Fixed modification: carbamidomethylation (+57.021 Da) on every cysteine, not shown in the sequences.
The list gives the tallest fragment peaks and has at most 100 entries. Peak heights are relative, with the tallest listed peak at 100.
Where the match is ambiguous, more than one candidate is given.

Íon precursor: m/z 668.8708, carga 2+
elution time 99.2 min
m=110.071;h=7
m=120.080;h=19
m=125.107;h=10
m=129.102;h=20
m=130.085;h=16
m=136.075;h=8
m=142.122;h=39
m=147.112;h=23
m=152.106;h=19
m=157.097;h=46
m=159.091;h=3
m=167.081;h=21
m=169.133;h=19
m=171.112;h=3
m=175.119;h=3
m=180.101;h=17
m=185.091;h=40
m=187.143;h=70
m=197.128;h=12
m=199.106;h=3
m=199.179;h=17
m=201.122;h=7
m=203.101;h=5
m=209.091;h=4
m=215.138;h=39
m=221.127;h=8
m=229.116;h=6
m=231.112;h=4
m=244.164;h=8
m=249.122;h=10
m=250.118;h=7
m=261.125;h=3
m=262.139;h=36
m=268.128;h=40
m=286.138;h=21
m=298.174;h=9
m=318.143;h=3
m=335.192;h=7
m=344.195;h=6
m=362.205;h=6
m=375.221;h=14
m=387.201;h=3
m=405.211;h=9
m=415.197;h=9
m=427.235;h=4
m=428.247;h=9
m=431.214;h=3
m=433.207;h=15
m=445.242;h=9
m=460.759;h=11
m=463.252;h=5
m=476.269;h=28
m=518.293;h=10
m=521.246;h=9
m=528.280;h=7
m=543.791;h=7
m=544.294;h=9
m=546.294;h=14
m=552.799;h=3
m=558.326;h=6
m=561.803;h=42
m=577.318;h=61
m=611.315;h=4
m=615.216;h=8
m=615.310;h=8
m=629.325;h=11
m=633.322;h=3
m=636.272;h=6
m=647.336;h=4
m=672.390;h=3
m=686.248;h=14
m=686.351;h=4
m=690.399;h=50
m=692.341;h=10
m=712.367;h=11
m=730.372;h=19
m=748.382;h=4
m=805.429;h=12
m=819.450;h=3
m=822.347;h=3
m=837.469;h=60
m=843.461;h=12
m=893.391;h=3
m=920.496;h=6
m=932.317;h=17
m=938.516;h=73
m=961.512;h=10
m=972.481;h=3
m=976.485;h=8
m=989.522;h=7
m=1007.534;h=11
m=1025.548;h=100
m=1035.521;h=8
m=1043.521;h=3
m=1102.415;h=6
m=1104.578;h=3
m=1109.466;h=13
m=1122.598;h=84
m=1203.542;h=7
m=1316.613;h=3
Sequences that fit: {"LTPSTFLTTIDK": "confident"}
Chemical formula: C61H101N13O20; Precursor error: -1.1 ppm; Protein: Dolichyl-diphosphooligosaccharide--protein glycosyltransferase subunit 2 (MEDL_56107, A0A8S3UP20); Location: 20-31; Neutral mass: 1335.727 Da
Matched peaks: imm(F) at 120.080 | y1-H2O at 129.102 | y1-NH3 at 130.085 | y1 at 147.112 | internal PS-CO at 157.097 | internal PS-H2O at 167.081 | internal TP-CO at 171.112 | internal PS at 185.091 | a2 at 187.143 | b2-H2O at 197.128 | internal TP at 199.106 | internal ID-CO at 201.122 | internal TT at 203.101 | b2 at 215.138 | internal TF-CO at 221.127 | internal ID at 229.116 | internal TF-H2O at 231.112 | internal TF at 249.122 | y2 at 262.139 | internal TPS-H2O at 268.128 | internal TPS at 286.138 | internal TFL-H2O at 344.195 | internal TFL at 362.205 | y3 at 375.221 | internal TTID at 431.214 | internal PSTF at 433.207 | y8-H2O^2 at 460.759 | internal TFLT at 463.252 | y4 at 476.269 | y10-H2O^2 at 552.799 | y10^2 at 561.803 | y5 at 577.318 | b6-H2O at 629.325 | b6 at 647.336 | y6-H2O at 672.390 | y6 at 690.399 | y7-H2O at 819.450 | y7 at 837.469 | b8-H2O at 843.461 | y8 at 938.516 | y9-H2O at 1007.534 | y9 at 1025.548 | y10 at 1122.598

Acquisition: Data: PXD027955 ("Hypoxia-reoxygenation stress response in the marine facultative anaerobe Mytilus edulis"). Sample from Mytilus edulis. Experimental condition: material: digestive gland mitochondria; extract: phosphoprotein enrichment; treatment: hypoxia-reoxygenation (10 min anoxia, 15 min reoxygenation). Cleavage enzyme: trypsin. Acquisition was done on Q Exactive.